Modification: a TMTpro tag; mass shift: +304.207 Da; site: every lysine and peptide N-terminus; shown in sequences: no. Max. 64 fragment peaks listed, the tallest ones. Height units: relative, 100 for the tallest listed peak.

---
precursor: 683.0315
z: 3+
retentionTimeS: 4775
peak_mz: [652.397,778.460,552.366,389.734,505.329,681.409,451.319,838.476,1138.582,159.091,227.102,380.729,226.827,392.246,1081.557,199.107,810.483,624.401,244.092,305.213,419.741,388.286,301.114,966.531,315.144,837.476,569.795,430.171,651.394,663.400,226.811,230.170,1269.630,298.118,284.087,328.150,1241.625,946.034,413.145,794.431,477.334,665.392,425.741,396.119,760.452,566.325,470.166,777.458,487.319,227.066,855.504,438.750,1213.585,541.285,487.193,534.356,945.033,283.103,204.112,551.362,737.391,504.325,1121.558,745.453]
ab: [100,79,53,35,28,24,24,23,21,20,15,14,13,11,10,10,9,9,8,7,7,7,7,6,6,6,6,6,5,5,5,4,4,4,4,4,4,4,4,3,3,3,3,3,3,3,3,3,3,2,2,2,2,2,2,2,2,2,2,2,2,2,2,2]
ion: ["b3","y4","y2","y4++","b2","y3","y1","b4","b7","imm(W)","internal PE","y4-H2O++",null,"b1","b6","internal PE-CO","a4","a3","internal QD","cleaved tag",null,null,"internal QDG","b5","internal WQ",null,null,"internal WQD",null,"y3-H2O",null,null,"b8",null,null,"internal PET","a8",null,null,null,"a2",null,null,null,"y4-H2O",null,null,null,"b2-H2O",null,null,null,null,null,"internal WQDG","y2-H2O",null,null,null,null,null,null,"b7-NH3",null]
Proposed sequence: SLFWQDGMPETK (prob. 0.99)
Modifications: only the fixed ones
Elemental formula: C81[13C]14H145N17[15N]4O26S
Calculated mass: 2046.0741 Da
Error: -0.7 ppm
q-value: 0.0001
From protein: Isoleucine--tRNA ligase (ileS, Q6MKX0)
Protein positions: 736-747
Neutral mass: 2046.073 Da

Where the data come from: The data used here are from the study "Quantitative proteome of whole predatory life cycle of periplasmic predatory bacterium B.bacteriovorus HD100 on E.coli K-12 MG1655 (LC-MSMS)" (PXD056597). Taxonomy: Bdellovibrio bacteriovorus HD100. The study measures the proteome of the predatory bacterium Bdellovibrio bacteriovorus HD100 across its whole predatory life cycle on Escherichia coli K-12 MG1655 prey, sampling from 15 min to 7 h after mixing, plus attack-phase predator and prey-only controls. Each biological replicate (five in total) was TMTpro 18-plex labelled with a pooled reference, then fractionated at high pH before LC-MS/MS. Sample conditions: strain: HD100 and K-12 MG1655; material: cell pellet; genotype: wild type; medium: Ca/HEPES buffer. Peptides were produced with trypsin as the protease. Instrument = Orbitrap Fusion Lumos.